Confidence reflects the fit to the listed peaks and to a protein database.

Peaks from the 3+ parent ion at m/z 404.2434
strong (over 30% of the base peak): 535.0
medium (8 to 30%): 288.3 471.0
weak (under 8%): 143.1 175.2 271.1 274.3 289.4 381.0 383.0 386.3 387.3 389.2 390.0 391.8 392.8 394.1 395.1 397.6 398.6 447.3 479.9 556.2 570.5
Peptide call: AAGAPIEVNIKK [probable, 90%]
Modifications: none
Chemical formula: C54H95N15O16
Error: +0.2 ppm
Bonds covered: 3 of 11
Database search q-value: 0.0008
Ions assigned: {"y10^2": 535.0, "y8^2": 471.0, "y11^2": 570.5, "b2": 143.1}

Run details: Organisms in this study: Bathymodiolus thermophilus and Bathymodiolus azoricus. Protein digestion was performed with trypsin. Fragments were measured at unit resolution, so match them within 0.5 m/z.